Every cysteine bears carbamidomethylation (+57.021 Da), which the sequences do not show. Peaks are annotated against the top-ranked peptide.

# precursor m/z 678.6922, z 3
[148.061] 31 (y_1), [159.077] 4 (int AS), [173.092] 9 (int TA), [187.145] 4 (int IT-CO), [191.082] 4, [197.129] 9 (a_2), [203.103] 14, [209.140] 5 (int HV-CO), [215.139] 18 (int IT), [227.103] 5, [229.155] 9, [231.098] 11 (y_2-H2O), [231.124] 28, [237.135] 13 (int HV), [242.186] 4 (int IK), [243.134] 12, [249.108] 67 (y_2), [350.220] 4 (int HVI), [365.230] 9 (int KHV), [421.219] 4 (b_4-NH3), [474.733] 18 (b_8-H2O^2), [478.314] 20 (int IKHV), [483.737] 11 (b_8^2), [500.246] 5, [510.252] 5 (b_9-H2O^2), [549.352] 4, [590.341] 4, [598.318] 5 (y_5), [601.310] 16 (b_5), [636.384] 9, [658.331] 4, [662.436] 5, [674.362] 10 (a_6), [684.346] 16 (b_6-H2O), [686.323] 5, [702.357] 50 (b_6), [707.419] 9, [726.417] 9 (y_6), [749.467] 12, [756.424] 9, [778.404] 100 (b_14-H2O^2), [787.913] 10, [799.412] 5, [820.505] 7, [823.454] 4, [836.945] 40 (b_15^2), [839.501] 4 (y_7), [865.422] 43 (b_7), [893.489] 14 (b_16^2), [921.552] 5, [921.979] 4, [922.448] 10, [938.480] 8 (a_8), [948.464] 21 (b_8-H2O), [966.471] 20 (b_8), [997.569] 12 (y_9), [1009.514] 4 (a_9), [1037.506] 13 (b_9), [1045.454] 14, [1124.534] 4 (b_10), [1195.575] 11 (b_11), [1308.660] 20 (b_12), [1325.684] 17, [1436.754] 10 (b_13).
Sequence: [-17.0265]-QLRGYTYTASAIKHVITE
Estimated probability: 99%
Close rivals: nothing close
Mods: cyclisation to pyroglutamate on the N-terminus
Elemental formula: C92H144N24O28
Theoretical neutral mass: 2033.0582 Da
Bonds covered: 12 of 17
Protein match: Integrin alpha-X (Itgax, Q9QXH4)
Residues: 222-239
Protein's organism: Mus musculus
Neutral mass: 2033.055 Da
Residues the ladder does not order: Q1-Y5, H14-V15

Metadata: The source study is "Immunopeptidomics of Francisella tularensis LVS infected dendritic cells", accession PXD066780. The study identifies MHC class II peptides from Francisella tularensis presented by mouse bone marrow-derived dendritic cells infected with the LVS strain or its dsbA deletion mutant, with lipopolysaccharide-stimulated uninfected cells as controls. It also compares the proteomes of in vitro cultured LVS and LVS dsbA mutant bacteria by label-free quantitation. No digest: the peptides were measured without adding a protease. Instrument: Q Exactive.